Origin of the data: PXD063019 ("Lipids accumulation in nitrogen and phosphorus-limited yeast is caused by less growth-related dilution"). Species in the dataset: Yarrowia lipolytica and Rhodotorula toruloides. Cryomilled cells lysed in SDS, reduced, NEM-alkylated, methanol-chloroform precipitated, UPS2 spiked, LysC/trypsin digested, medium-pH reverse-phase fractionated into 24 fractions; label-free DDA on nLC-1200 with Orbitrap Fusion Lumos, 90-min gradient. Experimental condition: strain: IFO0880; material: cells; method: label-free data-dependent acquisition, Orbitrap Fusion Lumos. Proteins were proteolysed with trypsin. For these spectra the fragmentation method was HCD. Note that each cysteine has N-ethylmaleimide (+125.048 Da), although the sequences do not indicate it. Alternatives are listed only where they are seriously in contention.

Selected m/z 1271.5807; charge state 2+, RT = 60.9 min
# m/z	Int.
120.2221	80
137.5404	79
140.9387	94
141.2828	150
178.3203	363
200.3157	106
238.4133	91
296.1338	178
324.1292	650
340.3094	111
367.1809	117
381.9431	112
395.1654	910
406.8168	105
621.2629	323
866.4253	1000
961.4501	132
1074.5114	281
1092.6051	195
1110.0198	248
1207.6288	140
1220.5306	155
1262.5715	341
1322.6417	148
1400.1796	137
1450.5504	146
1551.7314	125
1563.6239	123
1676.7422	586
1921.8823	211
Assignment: (ac)-SGHAPEPSSVNDDDLLPTETAGYK
Match confidence: 90%
Precursor error: -1.5 ppm
Bonds covered: 8 of 23
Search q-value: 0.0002
Protein match: Rho GDP-dissociation inhibitor (AAT19DRAFT_15022, A0A061ARP6)
Residues: 2-25
Measured neutral mass: 2541.147 Da
Residues whose order the peaks leave open: S1-H3, P5-E6, P7-V10, N11-D12, P17-K24
Assignments: 866.4253 y8; 395.1654 b4; 324.1292 b3; 1676.7422 b16; 1262.5715 precursor-H2O(2+); 621.2629 b6; 1074.5114 y20(2+); 1110.0198 y21(2+); 1921.8823 y18; 1092.6051 y10; 296.1338 a3; 1220.5306 b12; 1322.6417 y12; 1450.5504 b14; 1207.6288 y11; 961.4501 y18(2+); 1551.7314 y14